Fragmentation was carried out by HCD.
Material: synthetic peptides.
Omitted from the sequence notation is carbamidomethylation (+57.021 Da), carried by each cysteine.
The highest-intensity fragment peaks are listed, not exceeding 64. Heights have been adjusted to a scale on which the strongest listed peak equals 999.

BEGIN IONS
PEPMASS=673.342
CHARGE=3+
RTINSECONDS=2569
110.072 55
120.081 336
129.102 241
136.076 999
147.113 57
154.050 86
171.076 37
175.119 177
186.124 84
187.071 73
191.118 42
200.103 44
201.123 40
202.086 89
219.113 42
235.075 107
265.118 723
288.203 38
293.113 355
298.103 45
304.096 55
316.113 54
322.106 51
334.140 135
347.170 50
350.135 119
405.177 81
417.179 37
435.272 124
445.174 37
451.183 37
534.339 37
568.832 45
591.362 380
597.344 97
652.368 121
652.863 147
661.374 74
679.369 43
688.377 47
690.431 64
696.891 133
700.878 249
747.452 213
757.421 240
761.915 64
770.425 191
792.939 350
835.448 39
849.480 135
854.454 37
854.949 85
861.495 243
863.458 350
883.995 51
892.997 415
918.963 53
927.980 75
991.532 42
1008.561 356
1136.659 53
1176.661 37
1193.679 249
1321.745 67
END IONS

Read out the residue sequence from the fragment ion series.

The precursor ion (m/z 673.342, charge 3+) has a neutral mass of 2017.004 Da.

y ions in order from the C-terminus, measured from water plus a proton (19.018):
y1 175.119: +156.101 = R
y2 288.203: +113.084 = L/I
y3 435.272: +147.069 = F
y4 534.339: +99.067 = V
y5 591.362: +57.023 = G
y6 690.431: +99.069 = V
y7 747.452: +57.021 = G
y8 861.495: +114.043 = N
y9 1008.561: +147.066 = F
y10 1136.659: +128.098 = K
y11 1193.679: +57.020 = G
y12 1321.745: +128.066 = Q
From: last y ion; to: whole peptide (MH+); difference: 696.27 = an unresolved gap

b series from the N-terminal end, starting value H+ (1.007):
b2 293.113: +292.106 = a gap that fits E + Y (order open)
b3 350.135: +57.022 = G

Given the precursor mass, the b ion at 350.135 and the y ion at 1321.745 break bonds that are 347.14 apart: an unresolved gap

So far the sequence reads [gap 292.106]G[gap 347.14]QGKFNGVGVFLR, with masses in place of the unread parts. L stands for leucine or isoleucine, which have the same mass.

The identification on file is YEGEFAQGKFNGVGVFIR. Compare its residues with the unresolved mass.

292.106 Da is YE, whose residues add up to 292.106.
347.14 Da is EFA, whose residues add up to 347.148.
The whole peptide comes to 2017.006 Da, against 2017.004 measured.

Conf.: confident
Interpreted peaks: imm(Y) (136.076); a2 (265.118); y5 (591.362); y9 (1008.561); b2 (293.113); y16(2+) (863.458); imm(F) (120.081); y11 (1193.679); y8 (861.495); y7 (747.452); y14(2+) (770.425); y1 (175.119); y12-NH3(2+) (652.863); internal GEF (334.140); y13(2+) (696.891); y3 (435.272); b3 (350.135); y11(2+) (597.344); y16-NH3(2+) (854.949); internal GK (186.124); internal GEFA (405.177); y17(2+) (927.980); y12(2+) (661.374); internal EG (187.071); y12 (1321.745); y6 (690.431); y14-NH3(2+) (761.915); internal EGE (316.113); y10 (1136.659); internal FAQ (347.170); y13-NH3(2+) (688.377); y10(2+) (568.832); internal EGE-H2O (298.103); internal AQ (200.103); y9-NH3 (991.532); internal FA (219.113); internal FA-CO (191.118); y2 (288.203); y11-NH3 (1176.661); y16-H2O(2+) (854.454); y4 (534.339)